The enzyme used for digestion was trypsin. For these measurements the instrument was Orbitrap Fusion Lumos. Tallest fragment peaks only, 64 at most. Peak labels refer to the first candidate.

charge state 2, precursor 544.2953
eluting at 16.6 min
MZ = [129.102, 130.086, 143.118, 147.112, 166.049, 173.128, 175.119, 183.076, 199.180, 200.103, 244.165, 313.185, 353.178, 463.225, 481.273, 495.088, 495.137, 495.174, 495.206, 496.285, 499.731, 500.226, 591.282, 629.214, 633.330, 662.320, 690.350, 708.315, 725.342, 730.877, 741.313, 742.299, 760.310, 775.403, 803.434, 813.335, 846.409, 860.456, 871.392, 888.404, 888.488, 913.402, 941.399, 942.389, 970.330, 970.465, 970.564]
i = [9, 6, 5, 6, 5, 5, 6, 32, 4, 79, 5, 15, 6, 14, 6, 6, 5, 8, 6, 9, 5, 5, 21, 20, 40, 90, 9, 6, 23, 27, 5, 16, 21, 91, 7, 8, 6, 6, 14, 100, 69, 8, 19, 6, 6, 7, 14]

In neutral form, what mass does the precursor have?
1086.576 Da, from (m/z − 1.00728) × 2.

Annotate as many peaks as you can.
775.403 → y7
662.320 → y6
200.103 → b2
888.488 → y8
183.076 → b2-NH3
591.282 → y5
313.185 → b3
463.225 → y4
175.119 → y1

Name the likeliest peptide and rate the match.
AQILAQSSNR, probability 0.99

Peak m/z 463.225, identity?
The peak at m/z 463.225 comes from y4, that is, the last 4 residues (SSNR), charge 1+.

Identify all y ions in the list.
y1, y4, y5, y6, y7 and y8.

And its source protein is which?
Tetratricopeptide repeat protein (SS50377_12666, V6LRE4), residues 98 to 107.